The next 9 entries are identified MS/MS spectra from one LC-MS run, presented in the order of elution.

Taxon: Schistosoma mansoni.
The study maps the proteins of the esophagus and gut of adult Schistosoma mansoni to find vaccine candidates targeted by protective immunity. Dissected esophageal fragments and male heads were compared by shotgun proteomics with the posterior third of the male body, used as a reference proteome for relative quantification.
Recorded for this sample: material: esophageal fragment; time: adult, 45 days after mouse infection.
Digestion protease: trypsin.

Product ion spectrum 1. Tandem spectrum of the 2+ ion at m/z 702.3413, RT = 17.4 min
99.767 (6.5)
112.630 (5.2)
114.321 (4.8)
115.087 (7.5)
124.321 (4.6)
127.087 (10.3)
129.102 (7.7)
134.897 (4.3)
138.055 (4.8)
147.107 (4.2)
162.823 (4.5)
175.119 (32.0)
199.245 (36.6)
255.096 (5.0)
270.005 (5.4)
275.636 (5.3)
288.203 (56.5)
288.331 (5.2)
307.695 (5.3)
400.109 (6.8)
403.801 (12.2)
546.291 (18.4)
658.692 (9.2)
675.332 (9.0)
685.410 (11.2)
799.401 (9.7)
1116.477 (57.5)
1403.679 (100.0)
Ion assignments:
- 1403.68: precursor
- 1116.48: b9
- 288.20: y2
- 175.12: y1
- 546.29: y4
- 675.33: y5
Candidate: GEREKEEEEIR - probable, 90%
Modified residues: none | Elemental formula: C56H94N18O24 | Neutral mass: 1402.668 Da

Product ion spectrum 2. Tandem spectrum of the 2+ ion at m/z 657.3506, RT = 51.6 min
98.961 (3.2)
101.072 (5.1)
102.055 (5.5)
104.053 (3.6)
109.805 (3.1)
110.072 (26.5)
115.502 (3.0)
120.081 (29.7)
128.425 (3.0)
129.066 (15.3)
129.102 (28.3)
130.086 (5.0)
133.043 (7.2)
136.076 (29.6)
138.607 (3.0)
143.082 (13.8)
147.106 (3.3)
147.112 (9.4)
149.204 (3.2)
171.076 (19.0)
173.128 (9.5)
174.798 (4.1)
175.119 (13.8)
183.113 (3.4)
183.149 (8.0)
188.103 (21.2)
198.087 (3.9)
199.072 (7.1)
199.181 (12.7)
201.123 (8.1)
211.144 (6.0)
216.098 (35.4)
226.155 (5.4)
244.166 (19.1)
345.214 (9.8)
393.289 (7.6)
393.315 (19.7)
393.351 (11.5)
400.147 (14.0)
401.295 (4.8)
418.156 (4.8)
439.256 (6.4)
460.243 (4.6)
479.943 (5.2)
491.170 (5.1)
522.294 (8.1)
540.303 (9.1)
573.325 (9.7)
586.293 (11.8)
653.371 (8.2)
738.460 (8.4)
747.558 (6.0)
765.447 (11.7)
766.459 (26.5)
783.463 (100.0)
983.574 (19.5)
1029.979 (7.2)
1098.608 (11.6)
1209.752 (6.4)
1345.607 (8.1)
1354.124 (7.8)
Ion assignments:
- 783.46: y7
- 216.10: b2
- 129.10: y1-H2O
- 188.10: a2
- 983.57: y9
- 244.17: y2
- 400.15: b4-H2O
- 765.45: y7-H2O
- 1098.61: y10
- 345.21: y3
- 573.33: y5
- 147.11: y1
- 540.30: internal PLLDT
- 199.07: b2-NH3
- 439.26: internal PLLD
- 226.16: y2-H2O
- 130.09: y1-NH3
- 418.16: b4
- 460.24: y4
- 198.09: b2-H2O
Candidate: NTDSLPLLDTPK - secure, 99%
Modified residues: none | Elemental formula: C57H96N14O21 | Source protein: Anion exchange protein (G4VMR3) | Protein positions: 1343-1354 | Protein's organism: Schistosoma mansoni | Neutral mass: 1312.687 Da

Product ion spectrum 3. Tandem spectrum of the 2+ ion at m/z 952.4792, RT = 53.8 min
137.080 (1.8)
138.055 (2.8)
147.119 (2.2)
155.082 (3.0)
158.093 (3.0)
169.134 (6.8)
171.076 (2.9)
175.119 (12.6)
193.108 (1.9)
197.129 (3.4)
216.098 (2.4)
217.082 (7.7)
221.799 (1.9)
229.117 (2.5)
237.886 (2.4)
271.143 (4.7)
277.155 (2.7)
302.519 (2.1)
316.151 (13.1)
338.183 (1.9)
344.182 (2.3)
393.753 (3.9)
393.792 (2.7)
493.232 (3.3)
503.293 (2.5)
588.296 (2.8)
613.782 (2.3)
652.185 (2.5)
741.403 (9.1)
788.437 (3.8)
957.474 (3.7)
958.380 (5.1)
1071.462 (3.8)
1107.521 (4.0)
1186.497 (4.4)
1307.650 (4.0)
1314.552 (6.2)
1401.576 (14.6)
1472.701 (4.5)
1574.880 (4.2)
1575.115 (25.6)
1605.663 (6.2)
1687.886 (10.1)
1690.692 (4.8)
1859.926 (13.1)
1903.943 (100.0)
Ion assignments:
- 1903.94: precursor
- 316.15: b3
- 175.12: y1
- 1687.89: y14
- 217.08: b2
- 1472.70: y12-NH3
- 788.44: y6
- 957.47: y8-NH3
- 158.09: y1-NH3
- 503.29: y4
Candidate: TDVVESWIADRETQVR - probable, 90%
Modified residues: none | Elemental formula: C81H130N24O29 | Source protein: Spectrin alpha chain (A0A5K4F8H0) | Protein positions: 1932-1947 | Protein's organism: Schistosoma mansoni | Neutral mass: 1902.944 Da

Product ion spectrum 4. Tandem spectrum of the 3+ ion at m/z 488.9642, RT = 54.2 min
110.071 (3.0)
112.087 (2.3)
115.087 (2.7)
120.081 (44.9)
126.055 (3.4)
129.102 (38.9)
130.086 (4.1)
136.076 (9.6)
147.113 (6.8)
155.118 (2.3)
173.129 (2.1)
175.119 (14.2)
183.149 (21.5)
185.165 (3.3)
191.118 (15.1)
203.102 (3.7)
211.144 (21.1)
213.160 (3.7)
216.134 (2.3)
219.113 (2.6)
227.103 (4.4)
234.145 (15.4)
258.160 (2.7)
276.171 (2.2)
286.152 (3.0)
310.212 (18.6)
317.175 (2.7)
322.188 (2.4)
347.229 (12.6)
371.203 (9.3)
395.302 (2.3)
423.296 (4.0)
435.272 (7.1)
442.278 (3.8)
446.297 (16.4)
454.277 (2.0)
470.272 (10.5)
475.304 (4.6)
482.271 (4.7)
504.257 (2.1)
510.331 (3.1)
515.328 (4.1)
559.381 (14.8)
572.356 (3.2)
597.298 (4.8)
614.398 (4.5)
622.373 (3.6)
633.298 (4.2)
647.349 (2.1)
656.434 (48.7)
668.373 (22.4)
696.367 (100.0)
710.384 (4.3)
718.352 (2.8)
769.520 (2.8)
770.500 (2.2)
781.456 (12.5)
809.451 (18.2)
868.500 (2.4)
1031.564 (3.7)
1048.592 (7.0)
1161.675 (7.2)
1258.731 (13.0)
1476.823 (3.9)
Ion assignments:
- 696.37: b6
- 656.43: y6
- 129.10: y1-H2O
- 668.37: a6
- 183.15: internal LP-CO
- 211.14: internal LP
- 310.21: internal PLV
- 809.45: b7
- 446.30: y4
- 234.15: y2
- 559.38: y5
- 347.23: y3
- 781.46: a7
- 470.27: b4
- 371.20: b3
- 147.11: y1
- 482.27: internal RVPE
- 227.10: internal PE
- 130.09: y1-NH3
- 423.30: internal LPLV
- 442.28: a4
- 213.16: internal LV
- 185.17: internal LV-CO
- 510.33: internal PLVLS
- 769.52: y7
- 112.09: immonium R-NH3
- 216.13: y2-H2O
Candidate: VDRVPELPLVLSK - secure, 99%
Modified residues: none | Elemental formula: C67H117N17O19 | Neutral mass: 1463.871 Da

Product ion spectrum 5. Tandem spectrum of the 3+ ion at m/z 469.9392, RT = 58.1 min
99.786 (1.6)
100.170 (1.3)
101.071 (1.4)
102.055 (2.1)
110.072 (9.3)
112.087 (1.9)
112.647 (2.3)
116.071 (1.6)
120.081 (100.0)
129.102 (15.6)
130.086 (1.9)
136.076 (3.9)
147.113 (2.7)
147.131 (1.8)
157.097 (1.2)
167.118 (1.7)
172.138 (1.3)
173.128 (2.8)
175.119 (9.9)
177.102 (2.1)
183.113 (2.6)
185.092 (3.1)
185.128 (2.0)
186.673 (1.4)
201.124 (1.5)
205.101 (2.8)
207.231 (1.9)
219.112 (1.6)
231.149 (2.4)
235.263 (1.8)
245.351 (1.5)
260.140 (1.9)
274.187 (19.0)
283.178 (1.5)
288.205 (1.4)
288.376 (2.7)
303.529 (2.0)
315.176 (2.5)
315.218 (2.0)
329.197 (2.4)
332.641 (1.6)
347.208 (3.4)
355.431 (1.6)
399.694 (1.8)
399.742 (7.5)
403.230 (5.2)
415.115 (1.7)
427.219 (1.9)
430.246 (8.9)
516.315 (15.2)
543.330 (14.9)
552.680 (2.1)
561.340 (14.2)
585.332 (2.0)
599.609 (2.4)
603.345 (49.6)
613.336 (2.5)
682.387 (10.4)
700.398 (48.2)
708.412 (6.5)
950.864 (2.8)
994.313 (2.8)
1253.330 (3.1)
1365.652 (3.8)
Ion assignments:
- 120.08: immonium F
- 603.35: y5
- 700.40: y6
- 274.19: y2
- 516.32: y4
- 543.33: b5-H2O
- 561.34: b5
- 682.39: y6-H2O
- 175.12: y1
- 708.41: b6
- 403.23: y3
- 347.21: b3
- 185.09: internal PS
- 173.13: internal SL-CO
- 183.11: b2-NH3
- 329.20: b3-H2O
- 102.06: immonium E
- 585.33: y5-H2O
- 112.09: immonium R-NH3
- 427.22: internal PSLE
- 219.11: internal AF
- 201.12: internal SL
- 157.10: internal PS-CO
Candidate: KAFLTFPSLEVR - secure, 98%
Modified residues: none | Elemental formula: C67H106N16O17 | Source protein: RRM domain-containing protein (A0A5K4EZF5) | Protein positions: 407-418 | Protein's organism: Schistosoma mansoni | Neutral mass: 1406.796 Da

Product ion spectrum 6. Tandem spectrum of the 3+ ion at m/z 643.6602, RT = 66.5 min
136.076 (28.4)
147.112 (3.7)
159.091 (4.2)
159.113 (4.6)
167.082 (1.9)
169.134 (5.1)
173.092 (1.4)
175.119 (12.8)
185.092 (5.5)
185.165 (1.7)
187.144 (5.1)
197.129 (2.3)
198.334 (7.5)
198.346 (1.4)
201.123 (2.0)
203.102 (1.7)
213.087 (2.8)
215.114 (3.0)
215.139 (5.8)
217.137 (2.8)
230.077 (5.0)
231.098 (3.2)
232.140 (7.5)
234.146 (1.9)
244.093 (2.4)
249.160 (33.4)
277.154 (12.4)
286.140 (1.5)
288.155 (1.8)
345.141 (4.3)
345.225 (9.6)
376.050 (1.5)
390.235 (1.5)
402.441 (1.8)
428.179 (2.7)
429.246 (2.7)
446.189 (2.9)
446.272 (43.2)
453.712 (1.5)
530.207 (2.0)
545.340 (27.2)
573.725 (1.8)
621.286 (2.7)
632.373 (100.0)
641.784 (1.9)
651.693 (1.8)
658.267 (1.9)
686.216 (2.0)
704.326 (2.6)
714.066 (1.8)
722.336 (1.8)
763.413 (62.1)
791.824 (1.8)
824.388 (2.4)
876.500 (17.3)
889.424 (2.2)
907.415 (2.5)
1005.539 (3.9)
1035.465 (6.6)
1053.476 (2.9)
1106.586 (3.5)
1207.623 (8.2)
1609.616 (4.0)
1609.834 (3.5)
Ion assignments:
- 632.37: y6
- 763.41: y7
- 446.27: y4
- 249.16: a2
- 136.08: immonium Y
- 545.34: y5
- 876.50: y8
- 175.12: y1
- 277.15: b2
- 345.23: y3
- 232.14: y2
- 1035.47: b9-H2O
- 215.14: internal IT
- 185.09: internal TT-H2O
- 187.14: internal IT-CO
- 345.14: internal TDQ
- 1005.54: y9
- 1106.59: y10
- 231.10: internal TE
- 215.11: y2-NH3
- 1053.48: b9
- 446.19: internal TDQT
- 213.09: internal TE-H2O
- 429.25: y4-NH3
- 621.29: b5
- 704.33: b6-H2O
- 244.09: internal DQ
- 197.13: internal IT-H2O
- 201.12: internal VT
- 722.34: b6
- 288.16: internal SVT
- 203.10: internal TT
Candidate: YITDQTTTELMSVTLGR - secure, 99%
Modified residues: none | Elemental formula: C82H137N21O30S | Source protein: Laminin subunit alpha-1 (A0A5K4FDV5) | Protein positions: 801-817 | Protein's organism: Schistosoma mansoni | Neutral mass: 1927.959 Da

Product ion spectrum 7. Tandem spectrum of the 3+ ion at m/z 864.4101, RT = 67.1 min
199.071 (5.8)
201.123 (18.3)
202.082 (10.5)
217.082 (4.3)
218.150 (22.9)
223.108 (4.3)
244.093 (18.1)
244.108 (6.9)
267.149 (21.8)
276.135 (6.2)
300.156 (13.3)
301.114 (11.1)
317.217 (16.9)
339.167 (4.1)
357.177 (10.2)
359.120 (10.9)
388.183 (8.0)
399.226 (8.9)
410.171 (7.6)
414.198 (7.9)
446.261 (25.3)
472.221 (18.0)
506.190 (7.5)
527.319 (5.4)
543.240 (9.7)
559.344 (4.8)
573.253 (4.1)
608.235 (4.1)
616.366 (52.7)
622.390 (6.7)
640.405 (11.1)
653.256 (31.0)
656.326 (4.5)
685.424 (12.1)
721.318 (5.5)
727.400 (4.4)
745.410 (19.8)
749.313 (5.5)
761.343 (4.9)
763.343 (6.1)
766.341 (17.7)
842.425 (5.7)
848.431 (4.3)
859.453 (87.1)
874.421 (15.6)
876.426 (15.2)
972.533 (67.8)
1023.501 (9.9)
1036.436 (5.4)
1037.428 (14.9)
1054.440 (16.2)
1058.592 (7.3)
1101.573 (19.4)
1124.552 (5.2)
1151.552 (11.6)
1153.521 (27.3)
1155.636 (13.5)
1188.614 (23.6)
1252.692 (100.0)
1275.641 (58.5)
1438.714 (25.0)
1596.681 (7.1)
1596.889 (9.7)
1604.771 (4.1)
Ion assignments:
- 859.45: y8
- 972.53: y9
- 1275.64: y12
- 616.37: y6
- 653.26: b5
- 1153.52: b10
- 446.26: y4
- 1438.71: y13
- 1188.61: y11
- 218.15: y2
- 267.15: a2
- 745.41: y7
- 1101.57: y10
- 201.12: y2-NH3
- 244.09: internal NE
- 766.34: b6
- 317.22: y3
- 1054.44: b9
- 1037.43: b9-NH3
- 300.16: internal EGL
- 301.11: internal NEG
- 359.12: internal DNE
- 202.08: internal SN
- 357.18: internal NEI
- 399.23: internal GLEV
- 388.18: internal SSNV
- 414.20: internal INEG
- 410.17: b3
- 506.19: internal FDNE
- 199.07: internal SE-H2O
- 842.43: y8-NH3
- 749.31: b6-NH3
- 1036.44: b9-H2O
- 559.34: y5
- 727.40: y7-H2O
- 217.08: internal SE
- 339.17: internal NEI-H2O
Candidate: FFDNEISSNVYSSEINEGLEVAK - secure, 99%
Modified residues: none | Elemental formula: C114H171N27O42 | Source protein: Putative heat shock protein 70 (Hsp70)-interacting protein (A0A3Q0KH17) | Protein positions: 14-36 | Protein's organism: Schistosoma mansoni | Neutral mass: 2590.208 Da
Further peaks fit a co-eluting peptide: DIWGVEPSTIKLPPPFEPAIEKK [z=3] - b4 472.22, y6 685.42, y9 1058.59, y10 1155.64, y11 1252.69

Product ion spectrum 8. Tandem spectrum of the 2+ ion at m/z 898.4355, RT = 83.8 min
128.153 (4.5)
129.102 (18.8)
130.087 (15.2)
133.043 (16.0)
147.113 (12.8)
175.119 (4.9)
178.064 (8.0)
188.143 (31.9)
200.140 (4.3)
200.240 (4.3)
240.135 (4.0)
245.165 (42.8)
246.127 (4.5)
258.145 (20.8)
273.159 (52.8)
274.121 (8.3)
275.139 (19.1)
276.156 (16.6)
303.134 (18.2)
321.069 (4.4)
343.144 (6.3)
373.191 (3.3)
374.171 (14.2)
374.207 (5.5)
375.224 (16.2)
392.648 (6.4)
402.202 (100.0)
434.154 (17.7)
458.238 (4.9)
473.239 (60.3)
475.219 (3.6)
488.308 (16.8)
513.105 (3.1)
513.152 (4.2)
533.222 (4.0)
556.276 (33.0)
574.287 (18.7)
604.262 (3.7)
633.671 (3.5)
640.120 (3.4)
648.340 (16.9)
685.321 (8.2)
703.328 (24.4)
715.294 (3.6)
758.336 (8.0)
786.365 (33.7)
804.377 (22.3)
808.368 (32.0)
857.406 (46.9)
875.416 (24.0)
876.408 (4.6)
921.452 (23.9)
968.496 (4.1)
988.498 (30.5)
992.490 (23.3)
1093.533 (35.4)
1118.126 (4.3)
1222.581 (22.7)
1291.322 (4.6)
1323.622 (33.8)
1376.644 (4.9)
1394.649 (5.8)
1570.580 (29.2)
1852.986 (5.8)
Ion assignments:
- 857.41: b7-H2O
- 556.28: y4
- 808.37: y6
- 988.50: b8
- 875.42: b7
- 921.45: y7
- 1222.58: b10-H2O
- 129.10: y1-H2O
- 130.09: y1-NH3
- 147.11: y1
- 758.34: b6-H2O
Candidate: RPNM(+15.99)FNVLDHDFFK - probable, 90%
Modified residues: oxidation on M4 | Elemental formula: C82H118N22O22S | Source protein: Serine/threonine-protein kinase PLK (Q5UES2) | Protein positions: 265-278 | Protein's organism: Schistosoma mansoni | Neutral mass: 1794.856 Da

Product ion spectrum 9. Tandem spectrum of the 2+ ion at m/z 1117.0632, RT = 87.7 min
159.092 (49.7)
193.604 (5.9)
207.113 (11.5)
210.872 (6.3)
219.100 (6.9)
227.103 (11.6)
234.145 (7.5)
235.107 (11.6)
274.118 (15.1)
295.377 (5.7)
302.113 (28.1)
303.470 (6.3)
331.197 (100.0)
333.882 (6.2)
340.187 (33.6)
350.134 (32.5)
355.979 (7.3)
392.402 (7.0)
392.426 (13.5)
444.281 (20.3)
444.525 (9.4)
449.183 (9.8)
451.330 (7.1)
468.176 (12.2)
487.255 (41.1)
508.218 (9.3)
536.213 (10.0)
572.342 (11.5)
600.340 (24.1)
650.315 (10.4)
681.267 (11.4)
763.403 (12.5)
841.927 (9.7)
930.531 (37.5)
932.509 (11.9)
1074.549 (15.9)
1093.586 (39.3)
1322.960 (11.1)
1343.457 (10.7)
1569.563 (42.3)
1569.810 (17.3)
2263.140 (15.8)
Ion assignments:
- 331.20: y3
- 159.09: immonium W
- 487.26: internal PELF
- 1093.59: y9
- 930.53: y8
- 340.19: internal PEL
- 350.13: b3
- 302.11: internal DW
- 600.34: internal PELFI
- 444.28: y4
- 274.12: internal DW-CO
- 235.11: b2
- 227.10: internal PE
- 207.11: a2
- 681.27: b5-H2O
- 536.21: b4
- 449.18: internal FDW
- 508.22: a4
- 234.15: y2
Candidate: SFDWYLTNIYPELFIPSK - probable, 90%
Modified residues: none | Elemental formula: C110H153N21O29 | Source protein: Polypeptide N-acetylgalactosaminyltransferase (A0A3Q0KBU6) | Protein positions: 543-560 | Protein's organism: Schistosoma mansoni | Neutral mass: 2232.112 Da